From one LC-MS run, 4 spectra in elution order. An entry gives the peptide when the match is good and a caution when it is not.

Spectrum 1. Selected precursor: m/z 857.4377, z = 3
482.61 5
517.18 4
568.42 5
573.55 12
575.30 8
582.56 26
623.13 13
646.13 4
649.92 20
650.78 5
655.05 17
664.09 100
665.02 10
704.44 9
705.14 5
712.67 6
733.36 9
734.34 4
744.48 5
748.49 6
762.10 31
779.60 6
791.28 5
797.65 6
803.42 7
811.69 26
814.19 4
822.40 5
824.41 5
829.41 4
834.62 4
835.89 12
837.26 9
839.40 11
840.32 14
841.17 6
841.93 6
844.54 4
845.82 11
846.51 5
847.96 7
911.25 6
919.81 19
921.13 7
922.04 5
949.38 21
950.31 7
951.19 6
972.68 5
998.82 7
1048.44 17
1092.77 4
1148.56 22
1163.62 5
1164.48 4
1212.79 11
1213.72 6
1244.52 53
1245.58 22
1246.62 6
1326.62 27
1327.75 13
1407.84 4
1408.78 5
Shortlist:
#1 SETGPRPHTSLYPVVSEGTWLEK (fairly high)
PTMs: none
Precursor mass error: +3.9 ppm
Matched intensity: 61%
Cleavages seen: 8 of 22
Observed mass: 2569.291 Da
Fragment ions: 575.30: y4 | 733.36: y6 | 949.38: y8 | 1048.44: y9 | 1244.52: y11 | 623.13: y11++ | 704.44: y12++ | 1163.62: b11 | 582.56: b11++ | 1326.62: b12 | 664.09: b12++ | 762.10: b14++ | 811.69: b15++ | 919.81: b17++ | 1148.56: b21++ | 1212.79: b22++ | 845.82: b16-H2O++ or y15-H2O++ | 734.34: y6 isotope | 950.31: y8 isotope | 1245.58: y11 isotope | 1327.75: b12 isotope

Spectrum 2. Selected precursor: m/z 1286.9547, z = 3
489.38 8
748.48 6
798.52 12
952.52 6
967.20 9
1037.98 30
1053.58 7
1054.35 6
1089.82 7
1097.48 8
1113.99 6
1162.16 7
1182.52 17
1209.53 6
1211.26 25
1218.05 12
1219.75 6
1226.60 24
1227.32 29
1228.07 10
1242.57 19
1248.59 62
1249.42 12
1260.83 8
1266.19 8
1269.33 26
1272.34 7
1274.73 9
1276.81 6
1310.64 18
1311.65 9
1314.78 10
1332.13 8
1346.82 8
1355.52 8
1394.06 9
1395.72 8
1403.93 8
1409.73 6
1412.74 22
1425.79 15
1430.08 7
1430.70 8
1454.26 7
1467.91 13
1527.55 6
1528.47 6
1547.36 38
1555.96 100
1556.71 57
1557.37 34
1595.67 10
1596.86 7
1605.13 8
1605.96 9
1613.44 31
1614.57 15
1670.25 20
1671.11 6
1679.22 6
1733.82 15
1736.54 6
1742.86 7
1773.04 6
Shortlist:
#1 DLSGFIDGTEN[Deamidated]AADEESRQNIAVDKETGGSYVITQK (low)
#2 DLSGFIDGTENAADEESRQNIAVDKETGGSYVITQK isolated at M+1 (very low)
Observed mass: 3857.842 Da
Fragment ions (first sequence): 489.38: y4 | 952.52: y9 | 1053.58: y10 | 1182.52: y11 | 1310.64: y12 | 1425.79: y13 | 1595.67: y15 | 798.52: y15++ | 1097.48: y20++ | 1226.60: y22++ | 1412.74: y26++ | 1527.55: y28++ | 1555.96: y29++ | 1037.98: y29+++ | 1613.44: y30++ | 1670.25: y31++ | 1113.99: y31+++ | 1211.26: y34+++ | 1248.59: y35+++ | 748.48: b7 | 1454.26: b27++ | 967.20: y18-H2O++ | 1547.36: y29-H2O++ | 1266.19: b24-H2O++ | 1403.93: b26++ or y26-H2O++ | 1311.65: y12 isotope | 1596.86: y15 isotope

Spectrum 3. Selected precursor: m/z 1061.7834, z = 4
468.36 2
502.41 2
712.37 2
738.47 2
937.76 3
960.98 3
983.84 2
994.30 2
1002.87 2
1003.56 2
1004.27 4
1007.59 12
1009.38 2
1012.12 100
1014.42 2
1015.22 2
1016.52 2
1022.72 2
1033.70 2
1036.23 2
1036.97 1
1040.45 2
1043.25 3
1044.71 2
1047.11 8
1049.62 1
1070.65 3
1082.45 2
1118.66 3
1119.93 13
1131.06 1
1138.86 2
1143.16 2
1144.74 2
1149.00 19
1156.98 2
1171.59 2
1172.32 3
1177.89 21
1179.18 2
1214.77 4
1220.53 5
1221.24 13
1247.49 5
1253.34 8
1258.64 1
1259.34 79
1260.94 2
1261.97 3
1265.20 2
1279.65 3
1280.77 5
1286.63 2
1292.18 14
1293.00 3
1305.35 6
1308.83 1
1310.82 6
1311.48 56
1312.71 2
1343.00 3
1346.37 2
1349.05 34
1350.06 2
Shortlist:
#1 VVIGVDESSFAEEAFNFYAENFLKEDDVIILVHTPER isolated at M+2 (medium)
#2 VVIGVDESSFAEEAFNFYAEN[Deamidated]FLKEDDVIILVHTPER isolated at M+1 (very low)
Observed mass: 4243.104 Da (M+2 peak)
Fragment ions (first sequence): 960.98: y24+++ | 1047.11: y26+++ | 1070.65: y27+++ | 1149.00: y29+++ | 1177.89: y30+++ | 1259.34: y32+++ | 1292.18: y33+++ | 1349.05: y35+++ | 468.36: b5 | 1119.93: y19++ or y28+++ | 1253.34: y32-H2O+++ or y32-NH3+++

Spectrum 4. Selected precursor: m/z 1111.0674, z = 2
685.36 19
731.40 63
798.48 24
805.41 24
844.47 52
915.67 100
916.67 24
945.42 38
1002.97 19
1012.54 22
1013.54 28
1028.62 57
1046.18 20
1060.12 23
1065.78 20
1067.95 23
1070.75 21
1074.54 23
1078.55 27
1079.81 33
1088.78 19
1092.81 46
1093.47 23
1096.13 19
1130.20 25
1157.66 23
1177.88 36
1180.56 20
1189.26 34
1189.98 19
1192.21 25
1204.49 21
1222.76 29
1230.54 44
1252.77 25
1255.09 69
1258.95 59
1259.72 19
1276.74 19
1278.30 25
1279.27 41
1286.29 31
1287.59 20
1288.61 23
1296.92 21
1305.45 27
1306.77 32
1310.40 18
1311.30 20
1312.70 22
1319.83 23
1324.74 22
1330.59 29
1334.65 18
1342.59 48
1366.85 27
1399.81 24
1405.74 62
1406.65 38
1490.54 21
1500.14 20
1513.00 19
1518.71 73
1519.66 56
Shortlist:
#1 WNTSNVLFTEIAIEDQLVK isolated at M+1 (very low)
#2 WN[Deamidated]TSNVLFTEIAIEDQLVK (very low)
#3 WNTSN[Deamidated]VLFTEIAIEDQLVK (very low)
Observed mass: 2220.120 Da (M+1 peak)
Fragment ions (first sequence): 731.40: y6 | 844.47: y7 | 915.67: y8 | 1028.62: y9 | 1157.66: y10 | 1258.95: y11 | 1405.74: y12 | 1518.71: y13 | 1305.45: b11 | 685.36: b6-NH3 | 798.48: b7-NH3 | 945.42: b8-NH3 | 1287.59: b11-H2O | 1288.61: b11-NH3 | 916.67: y8 isotope | 1406.65: y12 isotope | 1519.66: y13 isotope

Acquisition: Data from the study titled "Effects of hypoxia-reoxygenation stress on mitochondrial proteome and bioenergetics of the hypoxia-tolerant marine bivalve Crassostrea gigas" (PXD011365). The sample originates from Magallana gigas. Gill mitochondria isolated; total proteins separated by 1D PAGE and in-gel trypsin digested (LTQ Orbitrap Classic), or phosphoproteins enriched with Pro-Q Diamond, short 1D PAGE cleanup, in-gel digestion, StageTips; C18 nanoLC, data-dependent CID MS/MS on LTQ Orbitrap Velos. Digestion: trypsin. Ion dissociation was performed by CID. Fragment m/z values are accurate only to about 0.5.